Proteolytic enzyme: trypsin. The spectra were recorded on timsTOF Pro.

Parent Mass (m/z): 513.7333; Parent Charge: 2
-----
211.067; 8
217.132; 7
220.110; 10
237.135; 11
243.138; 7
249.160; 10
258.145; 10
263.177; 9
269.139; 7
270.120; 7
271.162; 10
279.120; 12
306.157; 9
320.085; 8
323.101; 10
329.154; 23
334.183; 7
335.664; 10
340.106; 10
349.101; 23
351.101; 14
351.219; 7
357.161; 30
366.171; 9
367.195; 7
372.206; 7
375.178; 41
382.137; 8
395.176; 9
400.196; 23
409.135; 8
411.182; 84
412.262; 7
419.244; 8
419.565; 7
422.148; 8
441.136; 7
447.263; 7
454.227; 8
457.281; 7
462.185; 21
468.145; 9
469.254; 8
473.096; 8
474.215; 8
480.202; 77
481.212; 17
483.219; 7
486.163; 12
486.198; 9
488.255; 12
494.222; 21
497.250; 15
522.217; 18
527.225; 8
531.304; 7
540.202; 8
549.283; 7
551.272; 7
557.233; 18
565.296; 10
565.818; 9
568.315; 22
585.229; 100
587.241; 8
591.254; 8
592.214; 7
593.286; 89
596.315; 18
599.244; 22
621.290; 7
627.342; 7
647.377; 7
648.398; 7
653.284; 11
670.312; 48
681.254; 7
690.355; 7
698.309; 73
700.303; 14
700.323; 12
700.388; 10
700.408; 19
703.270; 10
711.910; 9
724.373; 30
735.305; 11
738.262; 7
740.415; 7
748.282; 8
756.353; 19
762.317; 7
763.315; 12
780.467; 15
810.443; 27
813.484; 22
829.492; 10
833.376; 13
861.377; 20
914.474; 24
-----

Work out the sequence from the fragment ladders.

The uncharged mass of the precursor at m/z 513.7333 (2+) is 1025.452 Da.

From a start of one proton (1.007), the b ions read from the N-terminal end:
b2 237.135: +236.128 = a mass that would fit H + V
b3 411.182: +174.047 = C(+71.04)
b4 585.229: +174.047 = C(+71.04)
b5 698.309: +113.080 = L/I
b6 861.377: +163.068 = Y
MH+ less water exceeds the last b ion by 147.07, corresponding to F

From these steps alone: <gap 236.128>C[Propionamide]C[Propionamide]LYF. L is written for L/I.

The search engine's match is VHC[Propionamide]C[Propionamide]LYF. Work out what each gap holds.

236.128 = VH (calculated 236.127)
The peptide's calculated mass is 1025.446 Da.

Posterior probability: 0.90
Peak identities:
- y2 +YF, 329.154
- b2 +VH, 237.135
- b3 +C[Propionamide], 411.182
- b4 +C[Propionamide], 585.229
- b5 +L, 698.309
- b6 +Y, 861.377
- a4, 557.233